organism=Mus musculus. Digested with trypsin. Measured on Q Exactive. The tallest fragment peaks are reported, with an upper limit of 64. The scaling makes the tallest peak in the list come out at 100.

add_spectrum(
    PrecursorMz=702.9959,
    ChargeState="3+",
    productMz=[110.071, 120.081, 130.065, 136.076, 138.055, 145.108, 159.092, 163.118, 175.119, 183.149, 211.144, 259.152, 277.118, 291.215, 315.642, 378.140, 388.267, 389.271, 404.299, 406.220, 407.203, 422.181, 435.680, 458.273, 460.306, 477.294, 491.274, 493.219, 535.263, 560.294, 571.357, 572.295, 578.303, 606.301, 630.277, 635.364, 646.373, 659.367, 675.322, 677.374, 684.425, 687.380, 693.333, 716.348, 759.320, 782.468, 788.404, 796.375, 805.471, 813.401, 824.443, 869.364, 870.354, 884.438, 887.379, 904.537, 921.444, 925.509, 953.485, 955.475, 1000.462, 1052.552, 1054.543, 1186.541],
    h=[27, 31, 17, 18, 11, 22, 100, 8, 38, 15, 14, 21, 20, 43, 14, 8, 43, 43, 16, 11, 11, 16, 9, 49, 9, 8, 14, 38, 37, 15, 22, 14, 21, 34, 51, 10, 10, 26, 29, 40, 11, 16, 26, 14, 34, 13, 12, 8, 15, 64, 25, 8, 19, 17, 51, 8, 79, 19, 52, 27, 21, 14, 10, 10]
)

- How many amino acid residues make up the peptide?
  16 residues long.

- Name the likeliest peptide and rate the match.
  (itraq4)-NFEASLDWLQEHAC(cam)SR (almost certain)

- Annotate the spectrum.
  110.07 -> Imm-H | 120.08 -> Imm-F | 145.11 -> cleaved tag | 159.09 -> Imm-W | 175.12 -> y1 | 259.15 -> b1 | 277.12 -> internal FE | 315.64 -> y5^2 | 406.22 -> b2 | 422.18 -> y3 | 435.68 -> y7-17^2 | 493.22 -> y4 | 535.26 -> b3 | 578.30 -> a4 | 606.30 -> b4 | 630.28 -> y5 | 675.32 -> b5-18 | 693.33 -> b5 | 759.32 -> y6 | 788.40 -> b6-18 | 869.36 -> y7-18 | 870.35 -> y7-17 | 887.38 -> y7 | 921.44 -> b7 | 1000.46 -> y8 | 1186.54 -> y9

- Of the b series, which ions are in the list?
  b1, b2, b3, b4, b5 and b7.

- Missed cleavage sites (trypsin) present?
  No, none.